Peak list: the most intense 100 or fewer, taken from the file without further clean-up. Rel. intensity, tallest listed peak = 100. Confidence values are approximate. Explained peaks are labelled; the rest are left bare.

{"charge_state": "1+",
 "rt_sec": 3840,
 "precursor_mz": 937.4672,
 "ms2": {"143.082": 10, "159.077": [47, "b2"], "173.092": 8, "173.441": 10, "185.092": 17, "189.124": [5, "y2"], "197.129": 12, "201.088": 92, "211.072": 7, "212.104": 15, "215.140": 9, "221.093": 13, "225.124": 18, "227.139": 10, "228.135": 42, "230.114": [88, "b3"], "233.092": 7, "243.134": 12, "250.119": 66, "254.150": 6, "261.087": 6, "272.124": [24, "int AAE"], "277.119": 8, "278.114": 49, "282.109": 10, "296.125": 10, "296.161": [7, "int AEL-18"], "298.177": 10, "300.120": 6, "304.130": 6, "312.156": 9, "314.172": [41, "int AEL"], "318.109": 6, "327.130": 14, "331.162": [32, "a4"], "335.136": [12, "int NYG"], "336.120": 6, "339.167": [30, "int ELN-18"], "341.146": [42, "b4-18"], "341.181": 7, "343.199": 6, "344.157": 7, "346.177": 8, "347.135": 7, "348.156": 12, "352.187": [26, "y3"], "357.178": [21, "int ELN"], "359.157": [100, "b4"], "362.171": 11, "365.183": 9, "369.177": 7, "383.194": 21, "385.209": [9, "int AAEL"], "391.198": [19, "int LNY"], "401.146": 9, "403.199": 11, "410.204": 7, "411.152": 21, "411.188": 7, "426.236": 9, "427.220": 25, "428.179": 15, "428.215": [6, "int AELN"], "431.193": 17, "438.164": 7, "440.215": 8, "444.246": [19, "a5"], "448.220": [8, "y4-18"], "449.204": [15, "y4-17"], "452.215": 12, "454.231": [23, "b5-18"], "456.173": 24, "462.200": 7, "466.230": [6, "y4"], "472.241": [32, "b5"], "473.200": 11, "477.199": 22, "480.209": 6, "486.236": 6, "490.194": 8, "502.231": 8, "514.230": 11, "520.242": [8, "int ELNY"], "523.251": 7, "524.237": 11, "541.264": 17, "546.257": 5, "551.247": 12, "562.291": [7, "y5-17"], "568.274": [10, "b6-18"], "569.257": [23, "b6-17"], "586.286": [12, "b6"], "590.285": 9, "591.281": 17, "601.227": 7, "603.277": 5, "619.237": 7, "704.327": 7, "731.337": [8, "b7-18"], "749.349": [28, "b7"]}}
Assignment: SAAELNYGL
Confidence: 0.99
Alternatives: none found
PTMs: none
Theoretical neutral mass: 936.4553 Da
Precursor error: +5.0 ppm
Explained intensity: 43%
Backbone bonds with an ion: 6 of 8
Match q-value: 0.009
Organism: Homo sapiens

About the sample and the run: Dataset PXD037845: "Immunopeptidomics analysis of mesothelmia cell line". Organism(s): Homo sapiens. Measurement was carried out with no protease digestion. Source instrument: Orbitrap Fusion.